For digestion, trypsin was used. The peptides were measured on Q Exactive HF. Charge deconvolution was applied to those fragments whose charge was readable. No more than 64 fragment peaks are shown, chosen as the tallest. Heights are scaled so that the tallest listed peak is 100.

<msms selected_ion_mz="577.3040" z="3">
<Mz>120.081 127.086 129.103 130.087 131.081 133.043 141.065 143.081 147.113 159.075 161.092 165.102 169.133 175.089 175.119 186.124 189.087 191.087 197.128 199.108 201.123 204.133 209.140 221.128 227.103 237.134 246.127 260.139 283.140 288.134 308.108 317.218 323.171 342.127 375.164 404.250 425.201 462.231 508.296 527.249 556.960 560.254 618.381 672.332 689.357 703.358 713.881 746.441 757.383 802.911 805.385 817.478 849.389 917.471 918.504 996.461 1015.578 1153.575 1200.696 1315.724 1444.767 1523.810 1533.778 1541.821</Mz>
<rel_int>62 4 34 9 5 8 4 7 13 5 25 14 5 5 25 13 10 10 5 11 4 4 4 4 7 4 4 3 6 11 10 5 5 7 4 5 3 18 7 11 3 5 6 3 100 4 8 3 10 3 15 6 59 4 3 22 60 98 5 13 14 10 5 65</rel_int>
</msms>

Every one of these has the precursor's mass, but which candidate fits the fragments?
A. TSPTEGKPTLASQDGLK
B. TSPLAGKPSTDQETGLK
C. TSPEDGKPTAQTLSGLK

Answer: C
Per candidate, the matched b and y ions number 5 for A, 5 for B and 13 for C.

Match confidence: confident, 98%
What each peak is: 129.10 -> y1-H2O, 130.09 -> y1-NH3, 147.11 -> y1, 161.09 -> a2, 189.09 -> b2, 317.22 -> y3, 342.13 -> int. PED, 404.25 -> y4, 508.30 -> y10++, 527.25 -> int. PEDGK, 618.38 -> y6, 713.88 -> y14-H2O++, 746.44 -> y7, 817.48 -> y8, 1015.58 -> y10, 1200.70 -> y12, 1315.72 -> y13, 1444.77 -> y14, 1523.81 -> y15-H2O, 1541.82 -> y15